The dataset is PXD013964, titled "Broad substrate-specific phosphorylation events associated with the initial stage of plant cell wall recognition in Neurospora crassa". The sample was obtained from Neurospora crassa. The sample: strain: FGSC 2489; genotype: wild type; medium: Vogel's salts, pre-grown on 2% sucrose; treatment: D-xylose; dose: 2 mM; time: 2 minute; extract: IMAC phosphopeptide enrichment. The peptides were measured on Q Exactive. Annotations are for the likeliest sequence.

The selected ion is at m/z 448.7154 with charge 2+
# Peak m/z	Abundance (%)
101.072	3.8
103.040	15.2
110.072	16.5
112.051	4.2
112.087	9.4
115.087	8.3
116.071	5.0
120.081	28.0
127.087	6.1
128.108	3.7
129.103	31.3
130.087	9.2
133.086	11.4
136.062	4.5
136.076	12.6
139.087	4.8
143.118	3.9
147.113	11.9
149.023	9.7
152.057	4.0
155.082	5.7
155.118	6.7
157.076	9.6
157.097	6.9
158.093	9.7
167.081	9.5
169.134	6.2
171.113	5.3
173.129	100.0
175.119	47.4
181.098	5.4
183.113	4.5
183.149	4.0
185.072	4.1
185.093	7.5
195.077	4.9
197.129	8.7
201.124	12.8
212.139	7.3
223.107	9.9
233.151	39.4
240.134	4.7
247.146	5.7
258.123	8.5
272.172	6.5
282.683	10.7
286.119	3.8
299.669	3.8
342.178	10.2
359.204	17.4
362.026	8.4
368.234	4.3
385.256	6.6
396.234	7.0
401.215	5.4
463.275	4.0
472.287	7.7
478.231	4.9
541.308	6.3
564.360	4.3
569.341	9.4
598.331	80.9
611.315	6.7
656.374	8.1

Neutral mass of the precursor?
By the relation M = (m/z − 1.00728) × 2, M is 895.416 Da.

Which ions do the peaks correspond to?
y1 +R = 175.119, y3 +PS = 359.204, y4 +L = 472.287, b2 +SL = 201.124, y1-17 = 158.093, y3-17 = 342.178, y5-98 = 541.308, y6-98 = 598.331, y6-98^2 = 299.669, b2-18 = 183.113, b3-18 = 240.134, a2 = 173.129, int(LG-28) = 143.118, int(PS-28) = 157.097, int(PS-18) = 167.081, int(LG) = 171.113, int(PS) = 185.093, immonium R-17 = 112.087

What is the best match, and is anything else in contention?
SLGS[Phospho]LPSR
Conf.: 0.99
Close rivals: none in contention

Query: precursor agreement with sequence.
With a calculated m/z of 448.7155, the error comes to -0.2 ppm.

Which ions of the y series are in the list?
y1, y3 and y4.